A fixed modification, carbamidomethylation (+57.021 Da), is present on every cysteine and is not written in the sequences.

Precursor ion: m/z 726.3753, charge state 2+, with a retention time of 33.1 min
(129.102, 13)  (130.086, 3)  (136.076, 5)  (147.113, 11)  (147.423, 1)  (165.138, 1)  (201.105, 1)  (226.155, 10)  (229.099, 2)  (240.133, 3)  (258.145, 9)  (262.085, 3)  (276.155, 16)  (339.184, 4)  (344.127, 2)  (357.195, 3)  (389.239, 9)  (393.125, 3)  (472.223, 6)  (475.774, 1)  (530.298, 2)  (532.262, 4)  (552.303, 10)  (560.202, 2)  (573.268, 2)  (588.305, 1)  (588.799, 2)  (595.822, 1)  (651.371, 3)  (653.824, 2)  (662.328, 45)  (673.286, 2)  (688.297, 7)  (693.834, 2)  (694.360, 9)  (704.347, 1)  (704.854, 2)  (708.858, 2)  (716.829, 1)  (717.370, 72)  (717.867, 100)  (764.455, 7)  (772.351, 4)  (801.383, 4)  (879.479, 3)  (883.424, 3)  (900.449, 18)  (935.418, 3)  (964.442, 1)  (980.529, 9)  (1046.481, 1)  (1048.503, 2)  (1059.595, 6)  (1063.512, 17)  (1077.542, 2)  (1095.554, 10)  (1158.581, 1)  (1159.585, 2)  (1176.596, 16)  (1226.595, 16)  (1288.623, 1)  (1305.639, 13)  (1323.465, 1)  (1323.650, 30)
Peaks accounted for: 147.113 y1, 276.155 y2, 389.239 y3, 552.303 y4, 651.371 y5, 764.455 y6, 879.479 y7, 980.529 y8, 1095.554 y9, 1226.595 y10, 1323.650 y11, 662.328 y11++, 226.155 b2, 357.195 b3, 472.223 b4, 573.268 b5, 688.297 b6, 801.383 b7, 900.449 b8, 1063.512 b9, 532.262 b9++, 1176.596 b10, 588.799 b10++, 1305.639 b11, 129.102 y1-H2O, 130.086 y1-NH3, 258.145 y2-H2O, 1077.542 y9-H2O, 339.184 b3-H2O, 883.424 b8-NH3, 1046.481 b9-NH3, 1158.581 b10-H2O, 1288.623 b11-NH3, 717.370 precursor-H2O++, 717.867 precursor-NH3++, 201.105 PM-CO internal, 229.099 PM internal, 344.127 PMD internal, 560.202 PMDTD internal, 673.286 PMDTDL internal, 136.076 Y immonium, 1159.585 b10-H2O M+1
Sequence: KPMDTDLVYIEK
Probability: 99%
Elemental formula: C65H106N14O21S
Theoretical neutral mass: 1450.7378 Da
Explained intensity: 90%
Backbone bonds with an ion: 11 of 11

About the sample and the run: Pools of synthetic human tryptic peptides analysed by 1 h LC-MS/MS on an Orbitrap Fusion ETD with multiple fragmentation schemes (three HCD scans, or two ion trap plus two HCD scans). Dissociation method: HCD. The sample consists of synthetic peptides.